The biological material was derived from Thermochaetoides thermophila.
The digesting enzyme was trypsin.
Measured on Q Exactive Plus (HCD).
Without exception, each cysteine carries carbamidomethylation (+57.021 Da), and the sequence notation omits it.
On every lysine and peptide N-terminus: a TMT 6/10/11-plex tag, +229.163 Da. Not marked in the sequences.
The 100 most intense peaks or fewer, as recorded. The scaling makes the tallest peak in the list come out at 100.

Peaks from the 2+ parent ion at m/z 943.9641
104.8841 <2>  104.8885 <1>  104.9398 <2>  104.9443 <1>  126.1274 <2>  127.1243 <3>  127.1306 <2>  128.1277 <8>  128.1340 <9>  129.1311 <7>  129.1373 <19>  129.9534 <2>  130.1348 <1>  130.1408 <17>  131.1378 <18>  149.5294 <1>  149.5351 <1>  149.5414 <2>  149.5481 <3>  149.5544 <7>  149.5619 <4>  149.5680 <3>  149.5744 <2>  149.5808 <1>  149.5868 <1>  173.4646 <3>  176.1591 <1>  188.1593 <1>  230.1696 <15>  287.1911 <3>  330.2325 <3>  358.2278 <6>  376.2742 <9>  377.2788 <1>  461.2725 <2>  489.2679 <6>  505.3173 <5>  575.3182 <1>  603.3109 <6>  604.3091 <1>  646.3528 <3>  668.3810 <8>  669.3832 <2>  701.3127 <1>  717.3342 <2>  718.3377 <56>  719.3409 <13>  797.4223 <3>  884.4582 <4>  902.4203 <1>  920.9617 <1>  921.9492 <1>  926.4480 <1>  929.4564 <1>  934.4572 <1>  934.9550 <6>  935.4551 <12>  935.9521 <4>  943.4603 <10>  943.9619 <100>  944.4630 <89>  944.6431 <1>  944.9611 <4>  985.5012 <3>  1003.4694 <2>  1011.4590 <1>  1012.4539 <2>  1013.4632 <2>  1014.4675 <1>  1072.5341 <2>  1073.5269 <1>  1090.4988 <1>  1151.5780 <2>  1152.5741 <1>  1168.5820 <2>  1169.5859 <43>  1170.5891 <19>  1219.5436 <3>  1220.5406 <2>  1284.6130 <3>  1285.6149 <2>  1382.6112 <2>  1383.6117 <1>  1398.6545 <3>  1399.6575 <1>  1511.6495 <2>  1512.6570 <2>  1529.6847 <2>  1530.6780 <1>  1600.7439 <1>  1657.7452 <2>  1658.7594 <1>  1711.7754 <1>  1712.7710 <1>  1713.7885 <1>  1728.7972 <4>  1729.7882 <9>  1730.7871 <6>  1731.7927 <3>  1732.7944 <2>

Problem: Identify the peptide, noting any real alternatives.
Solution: GAMNDPSTSEYEK 99%

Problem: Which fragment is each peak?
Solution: y1 376.27 | y2 505.32 | y3 668.38 | y4 797.42 | y5 884.46 | y6 985.50 | y7 1072.53 | y8 1169.59 | y9 1284.61 | y10 1398.65 | y11 1529.68 | y12 1600.74 | b1 287.19 | b2 358.23 | b3 489.27 | b4 603.31 | b5 718.34 | b7 902.42 | b8 1003.47 | b9 1090.50 | b10 1219.54 | b11 1382.61 | b12 1511.65 | y8-H2O 1151.58 | b5-NH3 701.31 | a2 330.23 | a3 461.27 | a4 575.32 | parent-H2O 2+ 934.96 | parent-NH3 2+ 935.46 | parent 2+ 943.96 | cleaved tag 230.17 | reporter 126.13 | reporter 127.12 | reporter 127.13 | reporter 128.13 | reporter 128.13 | reporter 129.13 | reporter 129.14 | reporter 130.13 | reporter 130.14 | reporter 131.14 | y1 iso1 377.28 | b4 iso1 604.31 | y3 iso1 669.38 | b5 iso1 719.34 | parent-NH3 2+ iso1 935.95 | parent 2+ iso1 944.46 | parent 2+ iso2 944.96 | y8-H2O iso1 1152.57 | y8 iso1 1170.59 | b10 iso1 1220.54 | y9 iso1 1285.61 | b11 iso1 1383.61 | y10 iso1 1399.66 | b12 iso1 1512.66 | y11 iso1 1530.68